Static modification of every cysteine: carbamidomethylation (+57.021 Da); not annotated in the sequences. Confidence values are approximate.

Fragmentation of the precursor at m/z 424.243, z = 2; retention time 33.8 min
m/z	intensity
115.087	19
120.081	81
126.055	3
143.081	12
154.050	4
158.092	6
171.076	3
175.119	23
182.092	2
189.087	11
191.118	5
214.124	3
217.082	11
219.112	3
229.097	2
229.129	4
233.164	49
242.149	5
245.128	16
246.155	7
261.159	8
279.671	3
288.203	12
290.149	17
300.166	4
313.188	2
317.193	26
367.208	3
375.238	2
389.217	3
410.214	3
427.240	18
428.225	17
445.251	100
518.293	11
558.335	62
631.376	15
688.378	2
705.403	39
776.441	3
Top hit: AAFIQAAR 0.99
Modified residues: none; Chemical formula: C38H62N12O10; Calculated monoisotopic mass: 846.4712 Da; Intensity explained: 84%; Cleavages seen: 7 of 7; Source protein: Intron Large complex component GCFC2 (GCFC2, P16383); Protein positions: 137-144; Precursor neutral mass: 846.471 Da; Stretches of unproven order: none
Peak labels:
115.087	19	a2
120.081	81	immonium F
126.055	3	?
143.081	12	b2
154.050	4	?
158.092	6	y1-NH3
171.076	3	?
175.119	23	y1
182.092	2	?
189.087	11	?
191.118	5	AF-CO internal
214.124	3	?
217.082	11	?
219.112	3	AF internal
229.097	2	?
229.129	4	y2-NH3
233.164	49	FI-CO internal
242.149	5	IQ internal
245.128	16	?
246.155	7	y2
261.159	8	FI internal
279.671	3	y5(2+)
288.203	12	?
290.149	17	b3
300.166	4	y3-NH3
313.188	2	IQA internal
317.193	26	y3
367.208	3	?
375.238	2	?
389.217	3	FIQ internal
410.214	3	?
427.240	18	y4-H2O
428.225	17	y4-NH3
445.251	100	y4
518.293	11	?
558.335	62	y5
631.376	15	?
688.378	2	y6-NH3
705.403	39	y6
776.441	3	y7

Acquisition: Sample organism: Homo sapiens. Fragmentation = HCD.